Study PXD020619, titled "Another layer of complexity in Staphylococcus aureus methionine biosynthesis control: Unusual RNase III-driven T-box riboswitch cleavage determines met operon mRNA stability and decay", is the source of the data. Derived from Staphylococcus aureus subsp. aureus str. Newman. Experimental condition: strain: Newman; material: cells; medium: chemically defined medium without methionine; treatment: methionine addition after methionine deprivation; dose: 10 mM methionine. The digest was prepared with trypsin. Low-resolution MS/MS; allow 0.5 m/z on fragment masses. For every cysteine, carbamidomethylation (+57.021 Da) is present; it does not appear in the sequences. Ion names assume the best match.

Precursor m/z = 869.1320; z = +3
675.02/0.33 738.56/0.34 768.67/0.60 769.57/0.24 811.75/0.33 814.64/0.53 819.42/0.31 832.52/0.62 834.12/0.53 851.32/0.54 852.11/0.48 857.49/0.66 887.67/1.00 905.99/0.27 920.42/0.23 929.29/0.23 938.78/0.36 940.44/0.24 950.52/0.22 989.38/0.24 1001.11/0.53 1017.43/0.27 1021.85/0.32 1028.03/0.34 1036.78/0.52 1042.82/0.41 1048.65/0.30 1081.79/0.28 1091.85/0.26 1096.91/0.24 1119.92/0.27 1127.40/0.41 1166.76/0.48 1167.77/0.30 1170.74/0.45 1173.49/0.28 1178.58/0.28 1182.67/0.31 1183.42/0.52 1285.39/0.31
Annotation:
- y7, 768.67
- y9, 938.78
- y11, 1166.76
- y17^2, 887.67
- y20^2, 1001.11
- y21^2, 1036.78
- b11, 1042.82
- b9-H2O, 814.64
- y7 13C, 769.57
- y11 13C, 1167.77
Top candidate: FEASVAGGIPIVNAINNGLNANNISK[+8.0142]
Confidence: very likely, 90%
Modified residues: a heavy SILAC label on K26
Chemical formula: C107[13C]6H185N31[15N]2O37
Intensity explained: 32%
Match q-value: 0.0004
Source protein: Homoserine dehydrogenase (metL, A0A0H3K8E1)
Species: Staphylococcus aureus